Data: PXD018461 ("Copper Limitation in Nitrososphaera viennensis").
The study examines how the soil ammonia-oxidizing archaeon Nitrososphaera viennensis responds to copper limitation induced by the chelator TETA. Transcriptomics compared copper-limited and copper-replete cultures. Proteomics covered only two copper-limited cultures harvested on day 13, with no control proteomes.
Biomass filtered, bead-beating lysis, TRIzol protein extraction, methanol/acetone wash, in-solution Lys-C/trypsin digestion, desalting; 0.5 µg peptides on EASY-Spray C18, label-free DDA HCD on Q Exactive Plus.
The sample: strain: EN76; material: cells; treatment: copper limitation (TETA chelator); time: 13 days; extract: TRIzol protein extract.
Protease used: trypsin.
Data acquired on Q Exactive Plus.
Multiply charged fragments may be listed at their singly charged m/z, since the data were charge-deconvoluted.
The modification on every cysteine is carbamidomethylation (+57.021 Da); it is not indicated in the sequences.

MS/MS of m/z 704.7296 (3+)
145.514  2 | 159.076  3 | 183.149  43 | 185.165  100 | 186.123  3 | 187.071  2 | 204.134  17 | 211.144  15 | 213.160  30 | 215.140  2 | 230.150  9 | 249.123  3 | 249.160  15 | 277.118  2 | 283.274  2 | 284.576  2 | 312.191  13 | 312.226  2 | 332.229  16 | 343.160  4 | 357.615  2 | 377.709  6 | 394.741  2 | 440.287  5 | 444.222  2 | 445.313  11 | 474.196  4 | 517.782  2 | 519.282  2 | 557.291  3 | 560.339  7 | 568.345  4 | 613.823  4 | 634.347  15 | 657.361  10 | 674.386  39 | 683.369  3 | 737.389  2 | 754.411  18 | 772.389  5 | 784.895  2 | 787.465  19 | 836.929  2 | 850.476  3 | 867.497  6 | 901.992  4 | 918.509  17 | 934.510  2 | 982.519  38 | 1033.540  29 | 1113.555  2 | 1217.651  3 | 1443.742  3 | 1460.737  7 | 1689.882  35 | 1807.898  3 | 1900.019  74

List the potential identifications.
VLPITKQDALDMINDLKGK
Estimated confidence: 0.99

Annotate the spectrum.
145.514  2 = unknown | 159.076  3 = internal-DA-CO | 183.149  43 = internal-LP-CO | 185.165  100 = a2 | 186.123  3 = y2-H2O | 187.071  2 = internal-DA | 204.134  17 = y2 | 211.144  15 = internal-LP | 213.160  30 = b2 | 215.140  2 = internal-IT | 230.150  9 = internal-TK | 249.123  3 = unknown | 249.160  15 = unknown | 277.118  2 = unknown | 283.274  2 = unknown | 284.576  2 = unknown | 312.191  13 = internal-PIT | 312.226  2 = unknown | 332.229  16 = y3 | 343.160  4 = internal-IND | 357.615  2 = unknown | 377.709  6 = unknown | 394.741  2 = unknown | 440.287  5 = internal-PITK | 444.222  2 = unknown | 445.313  11 = y4 | 474.196  4 = unknown | 517.782  2 = unknown | 519.282  2 = unknown | 557.291  3 = unknown | 560.339  7 = y5 | 568.345  4 = internal-PITKQ | 613.823  4 = unknown | 634.347  15 = unknown | 657.361  10 = y6-NH3 | 674.386  39 = y6 | 683.369  3 = internal-PITKQD | 737.389  2 = unknown | 754.411  18 = unknown | 772.389  5 = unknown | 784.895  2 = unknown | 787.465  19 = y7 | 836.929  2 = y15-NH3²⁺ | 850.476  3 = unknown | 867.497  6 = unknown | 901.992  4 = y16²⁺ | 918.509  17 = y8 | 934.510  2 = unknown | 982.519  38 = unknown | 1033.540  29 = y9 | 1113.555  2 = unknown | 1217.651  3 = y11 | 1443.742  3 = unknown | 1460.737  7 = y13 | 1689.882  35 = y15 | 1807.898  3 = unknown | 1900.019  74 = y17